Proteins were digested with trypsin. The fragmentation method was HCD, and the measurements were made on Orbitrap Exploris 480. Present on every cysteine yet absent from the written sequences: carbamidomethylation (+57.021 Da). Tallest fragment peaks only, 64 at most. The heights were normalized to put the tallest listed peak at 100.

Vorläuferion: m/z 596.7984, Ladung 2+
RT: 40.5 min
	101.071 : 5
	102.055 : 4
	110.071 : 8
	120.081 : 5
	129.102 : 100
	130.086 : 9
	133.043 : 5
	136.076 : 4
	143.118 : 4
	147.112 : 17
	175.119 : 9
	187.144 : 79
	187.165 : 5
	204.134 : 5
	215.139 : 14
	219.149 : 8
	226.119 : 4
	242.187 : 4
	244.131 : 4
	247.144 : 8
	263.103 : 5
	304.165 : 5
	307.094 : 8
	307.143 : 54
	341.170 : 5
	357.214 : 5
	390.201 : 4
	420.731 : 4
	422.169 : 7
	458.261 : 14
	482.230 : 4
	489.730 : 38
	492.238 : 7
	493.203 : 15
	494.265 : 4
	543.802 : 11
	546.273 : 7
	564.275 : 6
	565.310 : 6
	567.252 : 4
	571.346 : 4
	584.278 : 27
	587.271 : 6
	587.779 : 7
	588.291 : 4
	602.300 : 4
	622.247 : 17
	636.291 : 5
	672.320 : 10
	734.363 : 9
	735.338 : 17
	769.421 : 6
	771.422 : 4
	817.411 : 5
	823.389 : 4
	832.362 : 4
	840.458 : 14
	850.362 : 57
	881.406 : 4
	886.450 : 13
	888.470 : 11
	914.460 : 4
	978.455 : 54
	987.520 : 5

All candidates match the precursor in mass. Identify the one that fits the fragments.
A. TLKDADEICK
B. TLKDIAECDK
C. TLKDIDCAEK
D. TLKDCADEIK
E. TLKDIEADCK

Answer: E, TLKDIEADCK.

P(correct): 99%
Assignments: {"imm(E)": 102.06, "y1-18": 129.10, "y1-17": 130.09, "imm(C(cam))": 133.04, "y1": 147.11, "a2": 187.14, "b2": 215.14, "internal-LK": 242.19, "internal-KD": 244.13, "y2": 307.14, "internal-LKD": 357.21, "y3": 422.17, "b4": 458.26, "y8^2": 489.73, "y4": 493.20, "y9^2": 546.27, "b5": 571.35, "precursor-17^2": 588.29, "y5": 622.25, "y6": 735.34, "b7": 771.42, "y7": 850.36, "b8": 886.45, "y8": 978.46}